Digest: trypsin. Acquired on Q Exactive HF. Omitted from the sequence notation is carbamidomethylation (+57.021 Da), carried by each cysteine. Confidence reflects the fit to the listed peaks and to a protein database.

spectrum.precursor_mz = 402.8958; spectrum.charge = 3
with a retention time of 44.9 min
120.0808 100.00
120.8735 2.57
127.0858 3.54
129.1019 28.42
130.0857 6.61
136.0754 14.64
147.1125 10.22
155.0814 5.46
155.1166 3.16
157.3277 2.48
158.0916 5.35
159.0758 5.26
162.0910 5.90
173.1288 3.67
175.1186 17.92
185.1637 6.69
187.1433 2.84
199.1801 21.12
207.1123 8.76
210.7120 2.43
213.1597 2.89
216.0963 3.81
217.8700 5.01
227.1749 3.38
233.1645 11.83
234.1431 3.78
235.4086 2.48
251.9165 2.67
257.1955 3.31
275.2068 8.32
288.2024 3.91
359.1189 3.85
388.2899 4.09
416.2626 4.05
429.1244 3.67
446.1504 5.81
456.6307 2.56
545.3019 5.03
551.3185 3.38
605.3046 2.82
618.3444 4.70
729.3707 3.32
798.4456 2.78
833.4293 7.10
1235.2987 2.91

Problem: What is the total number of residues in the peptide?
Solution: Peptide length = 10 residues.

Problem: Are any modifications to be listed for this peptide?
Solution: The answer is no.

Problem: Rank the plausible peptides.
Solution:
* LLFSQDDIKK - near certain

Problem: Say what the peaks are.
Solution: 120.0808 immonium F, 129.1019 y1-H2O, 130.0857 y1-NH3, 147.1125 y1, 199.1801 a2, 216.0963 int SQ, 227.1749 b2, 257.1955 y2-H2O, 275.2068 y2, 359.1189 int QDD, 388.2899 y3, 446.1504 int SQDD, 618.3444 y5, 729.3707 y6-NH3, 833.4293 y7

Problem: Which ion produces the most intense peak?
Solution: mz=120.0808; ion=immonium F; description=the immonium ion of phenylalanine

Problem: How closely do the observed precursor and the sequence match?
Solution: Theory gives m/z 402.8958; the error is then 0.0 ppm.

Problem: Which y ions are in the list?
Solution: y1, y2, y3, y5 and y7.

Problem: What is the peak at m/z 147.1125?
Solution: The peak at m/z 147.1125 comes from y1, that is, the last residue (K), charge 1+.